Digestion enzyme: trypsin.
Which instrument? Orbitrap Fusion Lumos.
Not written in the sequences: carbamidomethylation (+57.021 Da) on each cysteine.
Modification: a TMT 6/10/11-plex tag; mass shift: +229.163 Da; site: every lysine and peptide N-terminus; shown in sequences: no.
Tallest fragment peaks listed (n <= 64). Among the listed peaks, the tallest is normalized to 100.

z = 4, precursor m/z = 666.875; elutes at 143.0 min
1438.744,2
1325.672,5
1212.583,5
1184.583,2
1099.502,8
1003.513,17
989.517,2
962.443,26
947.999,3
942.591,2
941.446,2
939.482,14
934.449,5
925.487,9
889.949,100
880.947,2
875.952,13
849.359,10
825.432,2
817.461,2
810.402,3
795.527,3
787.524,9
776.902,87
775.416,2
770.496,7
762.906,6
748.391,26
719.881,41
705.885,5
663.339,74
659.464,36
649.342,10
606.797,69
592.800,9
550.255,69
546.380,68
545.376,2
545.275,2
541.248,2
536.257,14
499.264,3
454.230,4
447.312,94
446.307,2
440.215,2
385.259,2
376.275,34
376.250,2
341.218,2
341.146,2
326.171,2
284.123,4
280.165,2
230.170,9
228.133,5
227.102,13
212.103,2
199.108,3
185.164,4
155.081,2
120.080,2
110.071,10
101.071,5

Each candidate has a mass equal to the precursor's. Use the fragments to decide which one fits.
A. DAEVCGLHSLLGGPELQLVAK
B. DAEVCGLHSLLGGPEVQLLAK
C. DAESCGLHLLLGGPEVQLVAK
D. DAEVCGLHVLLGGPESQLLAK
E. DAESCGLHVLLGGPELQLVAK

Best fit: C
Tally of matched b and y ions: 8 for A, 3 for B, 22 for C, 3 for D and 12 for E.

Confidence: 99%
Matched peaks:
* 889.949 = b15++
* 447.312 = y2
* 776.902 = b13++
* 663.339 = b10++
* 550.255 = b8++
* 606.797 = b9++
* 546.380 = y3
* 719.881 = b11++
* 659.464 = y4
* 376.275 = y1
* 962.443 = b7
* 748.391 = b12++
* 1003.513 = b17++
* 939.482 = b16++
* 227.102 = int. PE
* 849.359 = b6
* 110.071 = Imm-H
* 787.524 = y5
* 230.170 = intact tag
* 1099.502 = b8
* 770.496 = y5-NH3
* 228.133 = int. VQ
* 1325.672 = b10
* 1212.583 = b9
* 101.071 = Imm-Q
* 934.449 = a7
* 284.123 = int. GPE
* 454.230 = int. PEVQ
* 199.108 = int. PE-CO
* 541.248 = b8-H2O++
* 341.218 = int. VQL
* 545.275 = b3
* 1438.744 = b11
* 341.146 = int. GGPE
* 155.081 = int. GP
* 880.947 = b15-H2O++
* 825.432 = b14++
* 326.171 = int. PEV
* 212.103 = int. GGP